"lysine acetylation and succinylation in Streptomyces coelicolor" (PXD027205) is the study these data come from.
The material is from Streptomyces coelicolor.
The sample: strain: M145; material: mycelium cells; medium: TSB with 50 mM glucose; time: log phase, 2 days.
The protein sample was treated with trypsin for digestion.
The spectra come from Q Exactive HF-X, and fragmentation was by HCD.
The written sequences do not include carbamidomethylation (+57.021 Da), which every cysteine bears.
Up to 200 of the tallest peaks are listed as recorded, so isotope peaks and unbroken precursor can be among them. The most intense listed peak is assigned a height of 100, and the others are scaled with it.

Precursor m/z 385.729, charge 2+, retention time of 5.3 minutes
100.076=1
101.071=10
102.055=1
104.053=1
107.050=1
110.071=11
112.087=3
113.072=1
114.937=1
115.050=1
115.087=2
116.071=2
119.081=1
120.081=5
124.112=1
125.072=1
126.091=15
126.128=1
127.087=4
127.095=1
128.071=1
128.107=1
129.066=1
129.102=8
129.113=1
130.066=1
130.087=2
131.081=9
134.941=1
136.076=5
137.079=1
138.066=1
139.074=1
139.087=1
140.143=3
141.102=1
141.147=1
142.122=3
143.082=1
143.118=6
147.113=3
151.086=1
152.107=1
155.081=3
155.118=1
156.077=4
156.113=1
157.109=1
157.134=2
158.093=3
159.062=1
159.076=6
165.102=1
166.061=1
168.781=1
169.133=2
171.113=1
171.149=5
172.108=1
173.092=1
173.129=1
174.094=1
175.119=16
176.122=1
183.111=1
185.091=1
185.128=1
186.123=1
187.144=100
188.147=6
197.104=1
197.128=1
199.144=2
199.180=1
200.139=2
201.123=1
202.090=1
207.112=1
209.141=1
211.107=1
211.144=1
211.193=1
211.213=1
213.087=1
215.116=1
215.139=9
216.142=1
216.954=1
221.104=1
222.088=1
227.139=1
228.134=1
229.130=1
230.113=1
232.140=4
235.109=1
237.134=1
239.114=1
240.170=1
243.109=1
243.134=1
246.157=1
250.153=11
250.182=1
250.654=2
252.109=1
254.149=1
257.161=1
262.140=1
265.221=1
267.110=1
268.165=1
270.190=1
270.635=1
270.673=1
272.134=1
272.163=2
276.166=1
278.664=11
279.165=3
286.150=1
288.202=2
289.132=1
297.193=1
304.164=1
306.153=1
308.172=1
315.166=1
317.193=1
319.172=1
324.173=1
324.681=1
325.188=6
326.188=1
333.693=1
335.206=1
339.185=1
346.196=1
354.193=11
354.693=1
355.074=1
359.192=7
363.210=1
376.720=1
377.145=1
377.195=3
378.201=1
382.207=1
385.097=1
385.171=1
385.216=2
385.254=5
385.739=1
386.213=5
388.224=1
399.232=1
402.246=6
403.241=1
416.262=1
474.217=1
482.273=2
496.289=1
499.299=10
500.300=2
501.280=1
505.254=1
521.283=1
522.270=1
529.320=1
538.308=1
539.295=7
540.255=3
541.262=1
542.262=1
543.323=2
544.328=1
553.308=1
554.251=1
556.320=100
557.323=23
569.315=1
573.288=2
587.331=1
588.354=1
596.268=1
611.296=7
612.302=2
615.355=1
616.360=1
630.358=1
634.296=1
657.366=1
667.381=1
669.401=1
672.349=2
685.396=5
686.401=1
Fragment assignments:
y1 +R 175.12
y2 +G 232.14
y3 +K(+42.01) 402.25
y4 +P 499.30
y4++ 250.15
y5 +G 556.32
y5++ 278.66
y6 +L 669.40
y6++ 335.21
b2 +TL 215.14
b3 +G 272.16
y1-H2O 157.11
y1-NH3 158.09
y2-NH3 215.12
y4-NH3 482.27
y5-NH3 539.30
b2-H2O 197.13
b3-H2O 254.15
a2 187.14
int. GP-CO 127.09
int. GP 155.08
int. LG 171.11
int. K(+42.01)G-CO 200.14
int. K(+42.01)G 228.13
int. PK(+42.01)-CO 240.17
int. PK(+42.01) 268.17
int. GPK(+42.01) 325.19
int. GPK(+42.01)G 382.21
imm. R-NH3 112.09
imm. K(ac)-NH3 126.09
imm. R 129.11
imm. K(ac) 143.12
imm. K(ac)-NH3 M+1 127.10
y1 M+1 176.12
a2 M+1 188.15
b2 M+1 216.14
y4++ M+1 250.65
y5++ M+1 279.17
int. GPK(+42.01) M+1 326.19
y4 M+1 500.30
y5 M+1 557.32
Likeliest peptide: TLGPK(+42.01)GR [75%]; alternatively TIGPK(+42.01)GR [25%]
I/L variants: identical fragment masses.